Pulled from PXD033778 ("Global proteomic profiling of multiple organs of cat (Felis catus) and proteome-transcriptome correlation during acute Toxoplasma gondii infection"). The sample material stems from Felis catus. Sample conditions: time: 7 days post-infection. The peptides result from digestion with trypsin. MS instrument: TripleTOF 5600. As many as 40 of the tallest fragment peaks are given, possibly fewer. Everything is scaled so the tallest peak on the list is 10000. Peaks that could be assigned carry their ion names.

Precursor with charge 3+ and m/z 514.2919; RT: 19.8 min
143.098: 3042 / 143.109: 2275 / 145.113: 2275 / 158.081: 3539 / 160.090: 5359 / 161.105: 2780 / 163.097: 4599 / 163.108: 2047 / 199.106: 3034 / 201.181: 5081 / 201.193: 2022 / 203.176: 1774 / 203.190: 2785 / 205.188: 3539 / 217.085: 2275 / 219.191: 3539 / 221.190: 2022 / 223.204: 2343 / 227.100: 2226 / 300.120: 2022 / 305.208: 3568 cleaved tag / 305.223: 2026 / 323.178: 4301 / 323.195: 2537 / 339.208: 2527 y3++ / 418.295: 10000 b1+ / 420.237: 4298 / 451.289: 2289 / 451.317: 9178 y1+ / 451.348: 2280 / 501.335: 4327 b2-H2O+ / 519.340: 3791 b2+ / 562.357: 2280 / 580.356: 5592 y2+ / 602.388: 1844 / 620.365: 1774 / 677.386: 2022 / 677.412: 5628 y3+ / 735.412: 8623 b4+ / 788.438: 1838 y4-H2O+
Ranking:
- (itraq8)-LTTDEPEK(itraq8) [confident]
PTMs: an iTRAQ 8-plex tag on the N-terminus and an iTRAQ 8-plex tag on K8 | Elemental formula: C53[13C]14H113N15[15N]2O23 | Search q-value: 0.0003 | Source protein: non-specific serine/threonine protein kinase (SLK, A0ABI7VZE5) | Protein's organism: Felis catus | Order not shown by the fragments: T3-D4